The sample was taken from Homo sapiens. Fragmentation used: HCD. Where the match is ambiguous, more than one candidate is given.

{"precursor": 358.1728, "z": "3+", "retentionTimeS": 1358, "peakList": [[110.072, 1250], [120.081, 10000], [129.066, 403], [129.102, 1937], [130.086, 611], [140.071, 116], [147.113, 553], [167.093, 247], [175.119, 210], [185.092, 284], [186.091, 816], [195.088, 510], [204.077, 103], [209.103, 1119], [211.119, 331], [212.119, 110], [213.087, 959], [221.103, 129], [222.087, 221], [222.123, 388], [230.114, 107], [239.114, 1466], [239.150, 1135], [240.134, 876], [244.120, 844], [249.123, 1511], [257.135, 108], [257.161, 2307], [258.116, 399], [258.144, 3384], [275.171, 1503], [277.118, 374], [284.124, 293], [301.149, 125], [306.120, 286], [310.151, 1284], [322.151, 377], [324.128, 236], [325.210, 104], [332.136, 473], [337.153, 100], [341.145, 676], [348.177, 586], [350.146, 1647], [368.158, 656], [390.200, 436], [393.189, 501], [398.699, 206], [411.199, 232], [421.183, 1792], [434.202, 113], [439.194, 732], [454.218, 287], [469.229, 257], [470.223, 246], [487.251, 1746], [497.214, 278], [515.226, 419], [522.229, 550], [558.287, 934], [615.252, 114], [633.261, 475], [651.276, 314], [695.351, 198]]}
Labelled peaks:
- y1+ +K, 147.113
- y2+ +Q, 275.171
- y3+ +D, 390.200
- y4+ +P, 487.251
- y5+ +A, 558.287
- y6+ +H, 695.351
- y6++, 348.177
- y7++ +T, 398.699
- b2+ +FE, 277.118
- b4+ +TH, 515.226
- b4++, 258.116
- y1-H2O+, 129.102
- y1-NH3+, 130.086
- y2-H2O+, 257.161
- y2-NH3+, 258.144
- y4-NH3+, 470.223
- y8-H2O++, 454.218
- b4-H2O+, 497.214
- a2+, 249.123
- internal PD-CO, 185.092
- internal HA, 209.103
- internal TH-CO, 211.119
- internal PD, 213.087
- internal TH-H2O, 221.103
- internal TH, 239.114
- internal APD, 284.124
- internal THA, 310.151
- internal PDQ, 341.145
- internal ETH-H2O, 350.146
- internal ETH, 368.158
- internal HAPD, 421.183
- internal ETHA, 439.194
- immonium H, 110.072
- immonium F, 120.081
Hits:
- FETHAPDQK, probability 0.99
Molecular formula: C47H69N13O16 | Monoisotopic mass: 1071.4985 Da | Precursor mass error: -1.8 ppm | Explained intensity: 80% | Bond coverage: 7 of 8 | Measured neutral mass: 1071.497 Da | Residues whose order the peaks leave open: F1-E2